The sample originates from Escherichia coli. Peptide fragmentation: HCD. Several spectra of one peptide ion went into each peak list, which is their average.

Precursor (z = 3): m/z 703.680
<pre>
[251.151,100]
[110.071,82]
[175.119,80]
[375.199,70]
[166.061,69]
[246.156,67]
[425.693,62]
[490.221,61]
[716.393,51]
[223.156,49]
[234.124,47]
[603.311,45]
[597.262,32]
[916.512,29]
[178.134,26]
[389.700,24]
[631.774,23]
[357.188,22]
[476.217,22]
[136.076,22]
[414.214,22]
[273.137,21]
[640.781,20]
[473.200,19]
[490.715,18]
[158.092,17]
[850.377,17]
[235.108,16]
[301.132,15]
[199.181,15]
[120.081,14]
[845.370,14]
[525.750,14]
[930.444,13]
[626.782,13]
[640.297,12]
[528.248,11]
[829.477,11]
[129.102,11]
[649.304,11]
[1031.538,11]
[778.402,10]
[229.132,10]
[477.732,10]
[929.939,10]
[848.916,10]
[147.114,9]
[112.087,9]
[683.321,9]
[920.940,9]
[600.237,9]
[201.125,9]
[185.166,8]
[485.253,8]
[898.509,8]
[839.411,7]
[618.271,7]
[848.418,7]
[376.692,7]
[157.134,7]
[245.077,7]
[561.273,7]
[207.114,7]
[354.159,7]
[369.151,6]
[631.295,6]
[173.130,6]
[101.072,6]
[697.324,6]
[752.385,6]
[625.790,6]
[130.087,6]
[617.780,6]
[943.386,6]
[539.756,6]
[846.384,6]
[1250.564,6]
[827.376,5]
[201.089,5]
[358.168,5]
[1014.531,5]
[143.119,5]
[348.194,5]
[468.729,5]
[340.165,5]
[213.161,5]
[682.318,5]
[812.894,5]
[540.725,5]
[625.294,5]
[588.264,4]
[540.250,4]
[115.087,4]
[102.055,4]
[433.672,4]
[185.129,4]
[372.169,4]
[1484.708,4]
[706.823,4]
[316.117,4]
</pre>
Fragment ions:
175.119 y1
246.156 y2
375.199 y3
490.221 y4
603.311 y5
716.393 y6
829.477 y7
916.512 y8
1031.538 y9
706.823 y12++
812.894 y14++
848.418 y15++
929.939 y16++
251.151 b2
414.214 b3
485.253 b4
850.377 b7
425.693 b7++
539.756 b9++
597.262 b10++
640.781 b11++
697.324 b12++
158.092 y1-NH3
229.132 y2-NH3
357.188 y3-H2O
358.168 y3-NH3
473.200 y4-NH3
898.509 y8-H2O
839.411 y15-H2O++
920.940 y16-H2O++
234.124 b4-H2O++
588.264 b10-H2O++
631.774 b11-H2O++
223.156 a2
157.134 internal-AL-CO
173.130 internal-SI-CO
185.129 internal-AL
185.166 internal-LV-CO
201.089 internal-EA
201.125 internal-SI
207.114 internal-YA-CO
213.161 internal-LV
235.108 internal-YA
245.077 internal-DE
273.137 internal-HY-CO
301.132 internal-HY
316.117 internal-DEA
348.194 internal-YAL
372.169 internal-HYA
102.055 immonium E
110.071 immonium H
112.087 immonium R-NH3
136.076 immonium Y
540.250 b9++ isotope
848.916 y15++ isotope
930.444 y16++ isotope
Top candidate: LHYALVDEVDSILIDEAR and a potassium ion in place of a proton (+37.956 Da), position not fixed by the fragments (very strong, 99%)
Protein match: Protein translocase subunit SecA (secA, P10408) | Protein positions: 203-220 | Protein's organism: Escherichia coli